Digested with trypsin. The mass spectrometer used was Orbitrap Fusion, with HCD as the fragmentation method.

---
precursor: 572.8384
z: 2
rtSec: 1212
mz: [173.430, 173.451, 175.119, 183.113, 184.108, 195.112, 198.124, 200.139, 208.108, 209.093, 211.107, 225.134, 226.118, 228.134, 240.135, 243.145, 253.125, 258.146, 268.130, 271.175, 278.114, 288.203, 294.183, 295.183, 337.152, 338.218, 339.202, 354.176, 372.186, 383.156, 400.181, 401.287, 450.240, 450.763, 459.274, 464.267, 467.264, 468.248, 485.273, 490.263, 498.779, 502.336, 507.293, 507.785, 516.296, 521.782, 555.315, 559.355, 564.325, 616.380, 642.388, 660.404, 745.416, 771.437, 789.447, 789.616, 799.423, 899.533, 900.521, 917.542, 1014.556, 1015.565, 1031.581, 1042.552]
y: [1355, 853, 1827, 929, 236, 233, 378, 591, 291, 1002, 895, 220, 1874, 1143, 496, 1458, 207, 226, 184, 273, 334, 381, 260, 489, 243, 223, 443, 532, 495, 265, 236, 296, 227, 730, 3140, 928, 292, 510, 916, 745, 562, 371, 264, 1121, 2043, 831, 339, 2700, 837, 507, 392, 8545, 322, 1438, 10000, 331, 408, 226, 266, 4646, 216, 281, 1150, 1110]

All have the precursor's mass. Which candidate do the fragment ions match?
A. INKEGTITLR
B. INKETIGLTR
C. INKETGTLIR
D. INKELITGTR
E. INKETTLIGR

Best fit: C

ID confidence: 0.99
Fragment annotation: 175.119 is y1 | 200.139 is a2 | 211.107 is b2-17 | 228.134 is b2 | 240.135 is int(KE-18) | 243.145 is int(NK) | 258.146 is int(KE) | 271.175 is y2-17 | 288.203 is y2 | 338.218 is b3-18 | 339.202 is b3-17 | 354.176 is int(NKE-18) | 372.186 is int(NKE) | 401.287 is y3 | 450.763 is y8-17^2 | 459.274 is y8^2 | 467.264 is b4-18 | 468.248 is b4-17 | 485.273 is b4 | 502.336 is y4 | 507.293 is y9-18^2 | 507.785 is y9-17^2 | 516.296 is y9^2 | 559.355 is y5 | 564.325 is precursor-17^2 | 642.388 is y6-18 | 660.404 is y6 | 771.437 is y7-18 | 789.447 is y7 | 899.533 is y8-18 | 900.521 is y8-17 | 917.542 is y8 | 1014.556 is y9-17 | 1031.581 is y9